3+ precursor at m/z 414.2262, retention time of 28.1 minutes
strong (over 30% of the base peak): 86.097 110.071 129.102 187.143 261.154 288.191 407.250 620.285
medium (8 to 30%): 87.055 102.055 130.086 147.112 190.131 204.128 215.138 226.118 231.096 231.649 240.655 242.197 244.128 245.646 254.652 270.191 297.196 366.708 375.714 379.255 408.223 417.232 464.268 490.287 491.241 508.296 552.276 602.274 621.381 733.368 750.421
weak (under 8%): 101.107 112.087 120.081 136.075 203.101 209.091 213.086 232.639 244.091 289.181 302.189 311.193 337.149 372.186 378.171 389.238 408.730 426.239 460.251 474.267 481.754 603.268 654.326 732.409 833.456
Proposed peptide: RIHTLETENK (confidence 0.99)
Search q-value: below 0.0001
Interpreted peaks: 86.097 immonium L/I; 87.055 immonium N; 101.107 immonium K; 102.055 immonium E; 110.071 immonium H; 112.087 immonium R-NH3; 129.102 y1-H2O; 130.086 y1-NH3; 147.112 y1; 187.143 int TL-CO; 203.101 int ET-CO; 204.128 b3^2; 213.086 int ET-H2O; 215.138 int TL; 231.096 int ET; 242.197 a2; 244.091 int EN; 244.128 y2-NH3; 245.646 b4-H2O^2; 254.652 b4^2; 261.154 y2; 270.191 b2; 302.189 b5-H2O^2; 311.193 b5^2; 366.708 b6-H2O^2; 372.186 y3-H2O; 375.714 b6^2; 379.255 a3; 389.238 b3-H2O; 407.250 b3; 408.223 parent-H2O^3; 417.232 b7-H2O^2; 426.239 b7^2; 481.754 b8-H2O^2; 490.287 b4-H2O; 491.241 y4; 508.296 b4; 602.274 y5-H2O; 620.285 y5; 621.381 b5; 732.409 b6-H2O; 733.368 y6; 750.421 b6; 833.456 b7-H2O

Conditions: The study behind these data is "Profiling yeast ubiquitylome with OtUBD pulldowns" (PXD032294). Sampled organism(s): Saccharomyces cerevisiae. Sample conditions: material: whole cell lysate, affinity pulldown eluate; medium: YPD; time: mid-exponential phase. The peptides come from proteins digested with trypsin. The measurements were made on Q Exactive.